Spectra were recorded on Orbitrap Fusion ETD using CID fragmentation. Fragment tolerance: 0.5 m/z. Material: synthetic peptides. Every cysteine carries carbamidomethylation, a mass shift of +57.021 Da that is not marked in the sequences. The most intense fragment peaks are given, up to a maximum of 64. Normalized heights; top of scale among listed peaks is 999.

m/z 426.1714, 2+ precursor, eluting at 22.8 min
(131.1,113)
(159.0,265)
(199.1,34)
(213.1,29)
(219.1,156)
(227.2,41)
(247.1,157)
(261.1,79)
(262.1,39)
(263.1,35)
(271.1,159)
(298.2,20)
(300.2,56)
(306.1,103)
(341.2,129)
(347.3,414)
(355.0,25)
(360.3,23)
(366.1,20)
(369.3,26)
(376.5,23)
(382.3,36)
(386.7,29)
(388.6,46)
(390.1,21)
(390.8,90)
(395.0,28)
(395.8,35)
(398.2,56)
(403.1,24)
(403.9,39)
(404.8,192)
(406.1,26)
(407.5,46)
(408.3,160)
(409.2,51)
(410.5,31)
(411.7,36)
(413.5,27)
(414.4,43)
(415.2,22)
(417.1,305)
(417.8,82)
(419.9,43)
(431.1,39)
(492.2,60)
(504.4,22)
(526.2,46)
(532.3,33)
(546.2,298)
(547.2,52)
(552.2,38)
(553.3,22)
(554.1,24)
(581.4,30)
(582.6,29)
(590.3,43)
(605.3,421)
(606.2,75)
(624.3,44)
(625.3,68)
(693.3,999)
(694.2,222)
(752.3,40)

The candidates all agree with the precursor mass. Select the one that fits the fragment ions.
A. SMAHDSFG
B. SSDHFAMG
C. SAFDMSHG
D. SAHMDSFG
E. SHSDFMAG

C
b and y ions matched in the spectrum: 4 for A, 2 for B, 11 for C, 6 for D and 2 for E.

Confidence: 99%
Interpreted peaks: {"131.1": "a2", "159.0": "b2", "213.1": "y2", "300.2": "y3", "306.1": "b3", "347.3": "y6++", "417.1": "p-H2O++", "431.1": "y4", "546.2": "y5", "547.2": "y5 isotope", "552.2": "b5", "693.3": "y6", "694.2": "y6 isotope"}